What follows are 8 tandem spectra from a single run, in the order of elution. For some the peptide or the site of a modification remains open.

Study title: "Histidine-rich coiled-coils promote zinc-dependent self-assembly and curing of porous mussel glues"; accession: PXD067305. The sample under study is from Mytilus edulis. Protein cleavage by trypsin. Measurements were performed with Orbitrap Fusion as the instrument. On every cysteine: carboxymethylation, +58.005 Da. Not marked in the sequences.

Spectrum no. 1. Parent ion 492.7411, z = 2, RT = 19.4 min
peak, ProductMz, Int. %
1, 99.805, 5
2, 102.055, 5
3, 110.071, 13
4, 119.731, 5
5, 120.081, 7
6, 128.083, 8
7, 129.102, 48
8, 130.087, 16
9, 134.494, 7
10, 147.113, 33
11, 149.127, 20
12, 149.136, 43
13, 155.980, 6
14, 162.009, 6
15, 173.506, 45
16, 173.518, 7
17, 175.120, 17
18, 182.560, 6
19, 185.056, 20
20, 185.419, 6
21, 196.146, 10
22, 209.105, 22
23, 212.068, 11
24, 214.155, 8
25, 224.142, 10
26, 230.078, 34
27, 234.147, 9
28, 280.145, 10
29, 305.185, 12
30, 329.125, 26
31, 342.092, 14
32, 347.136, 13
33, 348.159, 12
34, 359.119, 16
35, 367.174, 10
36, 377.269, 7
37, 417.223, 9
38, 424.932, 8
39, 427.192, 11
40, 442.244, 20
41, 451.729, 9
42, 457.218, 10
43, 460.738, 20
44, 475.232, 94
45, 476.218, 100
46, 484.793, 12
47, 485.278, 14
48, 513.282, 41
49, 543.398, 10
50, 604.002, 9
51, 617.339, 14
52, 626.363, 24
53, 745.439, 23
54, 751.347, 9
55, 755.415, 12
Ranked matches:
#1 DNELAHASK: very strong
Peak identities: 102.055 is immonium E, 110.071 is immonium H, 129.102 is y1-H2O+, 130.087 is y1-NH3+, 147.113 is y1+, 212.068 is b2-H2O+, 230.078 is b2+, 234.147 is y2+, 280.145 is int. AHA, 305.185 is y3+, 342.092 is b3-NH3+, 359.119 is b3+, 367.174 is b7-H2O++, 442.244 is y4+, 513.282 is y5+, 626.363 is y6+, 751.347 is b7+, 755.415 is y7+

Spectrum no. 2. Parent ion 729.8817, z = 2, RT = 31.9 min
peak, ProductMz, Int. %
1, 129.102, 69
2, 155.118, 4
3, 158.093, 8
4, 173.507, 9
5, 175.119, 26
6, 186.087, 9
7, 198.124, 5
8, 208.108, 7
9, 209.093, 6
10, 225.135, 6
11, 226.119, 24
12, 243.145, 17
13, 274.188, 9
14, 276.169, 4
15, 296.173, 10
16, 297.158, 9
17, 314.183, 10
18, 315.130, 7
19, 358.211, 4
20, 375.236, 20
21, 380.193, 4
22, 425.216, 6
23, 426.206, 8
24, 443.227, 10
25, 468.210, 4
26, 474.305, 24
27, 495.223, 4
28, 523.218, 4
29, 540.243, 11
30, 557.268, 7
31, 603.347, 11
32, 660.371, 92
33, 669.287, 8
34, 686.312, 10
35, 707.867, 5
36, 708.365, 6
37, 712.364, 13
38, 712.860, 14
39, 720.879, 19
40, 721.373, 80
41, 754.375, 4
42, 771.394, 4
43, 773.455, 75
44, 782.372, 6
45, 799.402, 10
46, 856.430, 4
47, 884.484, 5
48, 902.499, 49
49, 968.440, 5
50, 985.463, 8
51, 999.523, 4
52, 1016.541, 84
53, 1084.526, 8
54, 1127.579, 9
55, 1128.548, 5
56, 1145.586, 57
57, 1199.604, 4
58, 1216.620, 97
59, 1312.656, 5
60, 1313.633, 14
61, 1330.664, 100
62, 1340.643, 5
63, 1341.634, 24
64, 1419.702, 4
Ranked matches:
#1 KNAENELGEVTVR: very strong
Peak identities: 158.093 is y1-NH3+, 175.119 is y1+, 186.087 is int. NA, 225.135 is b2-H2O+, 226.119 is b2-NH3+, 243.145 is b2+, 274.188 is y2+, 296.173 is b3-H2O+, 297.158 is b3-NH3+, 314.183 is b3+, 315.130 is int. NAE, 358.211 is y3-NH3+, 375.236 is y3+, 425.216 is b4-H2O+, 426.206 is b4-NH3+, 443.227 is b4+, 474.305 is y4+, 540.243 is b5-NH3+, 557.268 is b5+, 603.347 is y5+, 660.371 is y6+, 669.287 is b6-NH3+, 686.312 is b6+, 720.879 is precursor-H2O++, 721.373 is precursor-NH3++, 773.455 is y7+, 782.372 is b7-NH3+, 799.402 is b7+, 884.484 is y8-H2O+, 902.499 is y8+, 968.440 is b9-NH3+, 985.463 is b9+, 999.523 is y9-NH3+, 1016.541 is y9+, 1084.526 is b10+, 1127.579 is y10-H2O+, 1128.548 is y10-NH3+, 1145.586 is y10+, 1199.604 is y11-NH3+, 1216.620 is y11+, 1312.656 is y12-H2O+, 1313.633 is y12-NH3+, 1330.664 is y12+

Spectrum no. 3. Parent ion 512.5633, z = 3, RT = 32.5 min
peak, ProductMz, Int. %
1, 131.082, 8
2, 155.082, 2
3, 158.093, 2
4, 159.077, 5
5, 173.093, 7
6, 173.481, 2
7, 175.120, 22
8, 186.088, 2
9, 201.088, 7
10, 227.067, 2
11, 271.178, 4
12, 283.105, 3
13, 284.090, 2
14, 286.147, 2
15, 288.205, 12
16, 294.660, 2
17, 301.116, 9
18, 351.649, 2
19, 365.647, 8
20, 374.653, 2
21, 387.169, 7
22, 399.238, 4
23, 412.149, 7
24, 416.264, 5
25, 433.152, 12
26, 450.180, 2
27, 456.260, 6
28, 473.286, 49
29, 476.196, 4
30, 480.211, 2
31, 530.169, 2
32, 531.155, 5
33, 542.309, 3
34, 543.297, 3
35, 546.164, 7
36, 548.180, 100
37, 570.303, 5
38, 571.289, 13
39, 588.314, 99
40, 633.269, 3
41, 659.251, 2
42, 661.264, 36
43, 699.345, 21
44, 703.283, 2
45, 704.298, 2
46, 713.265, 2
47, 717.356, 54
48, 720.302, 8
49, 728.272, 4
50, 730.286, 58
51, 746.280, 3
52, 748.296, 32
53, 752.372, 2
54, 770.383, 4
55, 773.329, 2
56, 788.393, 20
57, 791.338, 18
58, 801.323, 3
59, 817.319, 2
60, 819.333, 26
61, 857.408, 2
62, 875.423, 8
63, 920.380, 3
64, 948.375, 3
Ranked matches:
#1 CSDIRDAEINGER: very weak
#2 CSDIDRAEINGER: very weak
Peak identities, assuming the first: 158.093 is y1-NH3+, 173.093 is int. AE-CO, 175.120 is y1+, 201.088 is int. AE, 283.105 is int. NGE-H2O, 294.660 is y5++, 301.116 is int. NGE, 365.647 is b6-H2O++, 374.653 is b6++, 456.260 is int. IRDA, 570.303 is y5-H2O+, 571.289 is y5-NH3+, 588.314 is y5+, 633.269 is b5+, 699.345 is y6-H2O+, 717.356 is y6+, 720.302 is a6+, 730.286 is b6-H2O+, 748.296 is b6+, 770.383 is y7-H2O+, 788.393 is y7+, 791.338 is a7+, 801.323 is b7-H2O+, 819.333 is b7+, 920.380 is a8+, 948.375 is b8+

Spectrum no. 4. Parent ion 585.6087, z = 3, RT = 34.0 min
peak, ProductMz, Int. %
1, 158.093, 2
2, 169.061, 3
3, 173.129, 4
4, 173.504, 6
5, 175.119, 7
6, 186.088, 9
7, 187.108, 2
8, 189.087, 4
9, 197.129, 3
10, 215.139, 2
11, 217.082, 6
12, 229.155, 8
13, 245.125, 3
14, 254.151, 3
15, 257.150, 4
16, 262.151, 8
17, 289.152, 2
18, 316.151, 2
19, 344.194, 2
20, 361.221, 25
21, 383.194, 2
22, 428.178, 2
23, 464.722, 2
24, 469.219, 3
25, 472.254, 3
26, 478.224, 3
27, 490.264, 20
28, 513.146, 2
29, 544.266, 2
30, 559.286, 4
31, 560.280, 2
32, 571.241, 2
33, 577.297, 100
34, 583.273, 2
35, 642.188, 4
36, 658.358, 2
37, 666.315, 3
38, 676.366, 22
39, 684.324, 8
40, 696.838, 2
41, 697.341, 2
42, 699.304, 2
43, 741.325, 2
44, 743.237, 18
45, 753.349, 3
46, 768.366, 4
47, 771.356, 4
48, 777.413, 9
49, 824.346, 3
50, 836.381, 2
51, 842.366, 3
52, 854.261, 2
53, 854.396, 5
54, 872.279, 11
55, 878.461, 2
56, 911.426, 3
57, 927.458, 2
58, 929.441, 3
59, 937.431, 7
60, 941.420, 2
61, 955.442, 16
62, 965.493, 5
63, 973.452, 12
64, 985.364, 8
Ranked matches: unknown

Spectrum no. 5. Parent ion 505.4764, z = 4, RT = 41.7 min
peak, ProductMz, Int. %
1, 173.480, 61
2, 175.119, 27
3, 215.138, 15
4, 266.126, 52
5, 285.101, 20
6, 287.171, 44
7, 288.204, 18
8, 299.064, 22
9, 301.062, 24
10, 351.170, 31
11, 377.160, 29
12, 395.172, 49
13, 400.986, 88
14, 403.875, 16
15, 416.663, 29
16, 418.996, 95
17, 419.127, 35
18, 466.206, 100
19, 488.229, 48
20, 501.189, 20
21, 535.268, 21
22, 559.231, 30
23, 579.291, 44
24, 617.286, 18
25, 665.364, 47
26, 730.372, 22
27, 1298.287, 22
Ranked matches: none found

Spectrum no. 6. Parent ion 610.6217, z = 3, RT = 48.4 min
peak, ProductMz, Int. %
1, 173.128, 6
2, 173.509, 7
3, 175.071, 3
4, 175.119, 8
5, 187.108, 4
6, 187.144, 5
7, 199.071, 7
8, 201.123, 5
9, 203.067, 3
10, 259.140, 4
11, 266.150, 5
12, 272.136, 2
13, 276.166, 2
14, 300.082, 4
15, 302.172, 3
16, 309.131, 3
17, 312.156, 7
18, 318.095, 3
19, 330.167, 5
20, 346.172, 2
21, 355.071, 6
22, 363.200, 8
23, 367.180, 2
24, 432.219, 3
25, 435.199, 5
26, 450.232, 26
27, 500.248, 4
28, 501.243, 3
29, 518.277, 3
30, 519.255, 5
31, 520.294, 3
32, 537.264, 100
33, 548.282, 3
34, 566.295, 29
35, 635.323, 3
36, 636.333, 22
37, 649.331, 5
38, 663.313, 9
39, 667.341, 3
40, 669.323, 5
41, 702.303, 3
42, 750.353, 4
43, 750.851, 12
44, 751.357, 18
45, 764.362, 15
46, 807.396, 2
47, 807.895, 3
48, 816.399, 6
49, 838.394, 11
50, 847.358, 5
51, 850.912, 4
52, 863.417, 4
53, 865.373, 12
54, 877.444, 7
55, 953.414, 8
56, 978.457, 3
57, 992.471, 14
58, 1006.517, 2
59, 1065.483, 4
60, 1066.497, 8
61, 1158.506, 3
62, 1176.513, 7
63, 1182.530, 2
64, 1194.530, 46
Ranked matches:
#1 [Acetyl]-SSLYRDLDSDVSSSTR: very strong
Peak identities: 173.128 is int. SL-CO, 175.071 is int. SS, 175.119 is y1+, 187.108 is int. VS, 199.071 is b2-H2O+, 201.123 is int. SL, 203.067 is int. DS, 259.140 is y2-NH3+, 272.136 is int. RD, 276.166 is y2+, 300.082 is int. DSD-H2O, 302.172 is a3+, 312.156 is b3-H2O+, 318.095 is int. DSD, 330.167 is b3+, 346.172 is y3-NH3+, 363.200 is y3+, 367.180 is y7-H2O++, 432.219 is y4-H2O+, 435.199 is int. YRD, 450.232 is y4+, 500.248 is int. RDLD, 519.255 is y5-H2O+, 537.264 is y5+, 548.282 is int. LYRD, 636.333 is y6+, 649.331 is b5+, 669.323 is y12++, 750.851 is y13++, 751.357 is y7+, 764.362 is b6+, 807.396 is y14++, 807.895 is y14++ isotope, 838.394 is y8+, 850.912 is y15++, 877.444 is b7+, 953.414 is y9+, 992.471 is b8+, 1066.497 is y10+, 1176.513 is b10-H2O+, 1194.530 is b10+

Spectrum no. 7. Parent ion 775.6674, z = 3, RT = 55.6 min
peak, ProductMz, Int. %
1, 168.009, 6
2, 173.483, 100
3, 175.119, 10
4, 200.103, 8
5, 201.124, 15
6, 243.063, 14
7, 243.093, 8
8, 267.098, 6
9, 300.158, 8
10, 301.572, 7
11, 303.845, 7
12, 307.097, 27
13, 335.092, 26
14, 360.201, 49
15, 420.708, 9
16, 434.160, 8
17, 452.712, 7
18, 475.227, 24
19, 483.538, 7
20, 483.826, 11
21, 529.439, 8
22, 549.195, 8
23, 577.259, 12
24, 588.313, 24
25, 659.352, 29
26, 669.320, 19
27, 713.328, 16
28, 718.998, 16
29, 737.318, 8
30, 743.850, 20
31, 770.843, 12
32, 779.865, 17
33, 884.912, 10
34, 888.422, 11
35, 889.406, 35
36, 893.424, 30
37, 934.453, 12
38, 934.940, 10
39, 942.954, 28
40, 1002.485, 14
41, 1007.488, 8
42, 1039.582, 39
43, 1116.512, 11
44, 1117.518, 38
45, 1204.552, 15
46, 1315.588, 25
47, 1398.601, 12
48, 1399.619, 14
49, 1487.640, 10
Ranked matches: unidentified

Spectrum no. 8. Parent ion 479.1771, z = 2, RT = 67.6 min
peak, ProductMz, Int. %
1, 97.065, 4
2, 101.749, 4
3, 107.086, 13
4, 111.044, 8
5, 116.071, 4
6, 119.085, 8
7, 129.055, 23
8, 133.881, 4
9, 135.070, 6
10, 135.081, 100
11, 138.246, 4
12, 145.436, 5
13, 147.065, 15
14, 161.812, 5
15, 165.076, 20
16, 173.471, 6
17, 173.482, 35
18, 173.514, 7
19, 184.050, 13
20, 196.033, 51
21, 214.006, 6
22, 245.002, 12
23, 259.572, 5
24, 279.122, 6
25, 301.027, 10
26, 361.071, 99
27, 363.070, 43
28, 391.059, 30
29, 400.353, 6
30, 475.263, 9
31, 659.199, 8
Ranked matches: unidentified